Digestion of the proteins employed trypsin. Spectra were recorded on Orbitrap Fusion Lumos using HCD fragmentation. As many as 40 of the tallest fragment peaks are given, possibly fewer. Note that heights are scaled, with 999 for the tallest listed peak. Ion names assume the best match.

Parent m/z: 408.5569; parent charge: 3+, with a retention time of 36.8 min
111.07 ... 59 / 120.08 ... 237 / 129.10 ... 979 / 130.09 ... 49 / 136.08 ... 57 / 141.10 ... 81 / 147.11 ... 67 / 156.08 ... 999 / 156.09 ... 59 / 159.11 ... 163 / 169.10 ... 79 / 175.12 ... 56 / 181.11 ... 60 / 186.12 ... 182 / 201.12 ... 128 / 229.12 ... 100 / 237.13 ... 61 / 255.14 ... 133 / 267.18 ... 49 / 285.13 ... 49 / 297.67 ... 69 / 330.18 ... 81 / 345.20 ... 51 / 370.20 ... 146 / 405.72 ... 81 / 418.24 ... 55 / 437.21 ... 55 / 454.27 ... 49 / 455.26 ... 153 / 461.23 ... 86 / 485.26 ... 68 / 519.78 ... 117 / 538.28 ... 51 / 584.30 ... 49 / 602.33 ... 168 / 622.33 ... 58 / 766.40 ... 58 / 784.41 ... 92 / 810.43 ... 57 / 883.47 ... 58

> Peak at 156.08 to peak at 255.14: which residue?
The peaks are 99.06 apart, matching valine (V) with residue mass 99.07.

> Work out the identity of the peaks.
156.08 [y1] | 120.08 [imm(F)] | 186.12 [b2] | 602.33 [y5] | 455.26 [y4] | 370.20 [y6²⁺] | 255.14 [y2] | 201.12 [internal SL] | 519.78 [y9²⁺] | 229.12 [internal VE] | 461.23 [y8-H2O²⁺] | 405.72 [y7²⁺] | 169.10 [b2-NH3] | 485.26 [b9²⁺] | 237.13 [y2-H2O] | 622.33 [b6] | 810.43 [y7] | 437.21 [internal VEAH] | 285.13 [internal HF] | 267.18 [b3-H2O]

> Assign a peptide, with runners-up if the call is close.
- GKVEAHFSLVH - near certain